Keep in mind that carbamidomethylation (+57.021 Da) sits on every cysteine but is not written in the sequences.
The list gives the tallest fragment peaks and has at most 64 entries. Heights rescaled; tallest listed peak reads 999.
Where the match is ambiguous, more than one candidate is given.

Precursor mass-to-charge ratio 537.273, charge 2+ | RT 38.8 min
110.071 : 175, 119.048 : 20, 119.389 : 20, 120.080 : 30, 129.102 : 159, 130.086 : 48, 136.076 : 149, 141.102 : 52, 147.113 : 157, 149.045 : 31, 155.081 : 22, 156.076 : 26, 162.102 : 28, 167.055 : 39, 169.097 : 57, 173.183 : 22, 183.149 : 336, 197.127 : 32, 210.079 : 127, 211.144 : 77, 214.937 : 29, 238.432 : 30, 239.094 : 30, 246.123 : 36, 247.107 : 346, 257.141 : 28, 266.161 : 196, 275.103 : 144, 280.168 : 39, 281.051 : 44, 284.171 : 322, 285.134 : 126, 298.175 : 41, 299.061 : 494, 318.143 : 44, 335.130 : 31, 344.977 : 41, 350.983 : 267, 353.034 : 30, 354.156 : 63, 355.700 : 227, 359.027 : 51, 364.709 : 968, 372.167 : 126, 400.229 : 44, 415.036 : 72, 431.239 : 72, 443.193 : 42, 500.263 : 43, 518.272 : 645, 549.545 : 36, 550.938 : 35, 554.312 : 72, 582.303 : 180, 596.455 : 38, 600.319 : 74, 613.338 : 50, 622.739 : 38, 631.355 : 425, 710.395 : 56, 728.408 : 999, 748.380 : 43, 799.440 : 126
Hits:
  [Gln->pyro-Glu]-QYAPLSFHK - firm
Formula: C52H72N12O13; Monoisotopic mass: 1072.5342 Da; Explained intensity: 77%; Organism: Homo sapiens
Ion assignments: [(110.071, "immonium H"), (120.080, "immonium F"), (129.102, "y(1)-H2O+"), (130.086, "y(1)-NH3+"), (136.076, "immonium Y"), (141.102, "AP-CO internal"), (147.113, "y(1)+"), (169.097, "AP internal"), (183.149, "PL-CO internal"), (211.144, "PL internal"), (247.107, "a(2)+"), (257.141, "FH-CO internal"), (266.161, "y(2)-H2O+"), (275.103, "b(2)+"), (280.168, "PLS-H2O internal"), (284.171, "y(2)+"), (285.134, "FH internal"), (298.175, "PLS internal"), (318.143, "a(3)+"), (354.156, "SFH-H2O internal"), (355.700, "y(6)-H2O++"), (364.709, "y(6)++"), (372.167, "SFH internal"), (400.229, "y(7)++"), (431.239, "y(3)+"), (443.193, "b(4)+"), (500.263, "y(4)-H2O+"), (518.272, "y(4)+"), (582.303, "PLSFH internal"), (631.355, "y(5)+"), (710.395, "y(6)-H2O+"), (728.408, "y(6)+"), (799.440, "y(7)+")]

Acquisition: The sample material stems from Homo sapiens. Fragmentation type: HCD.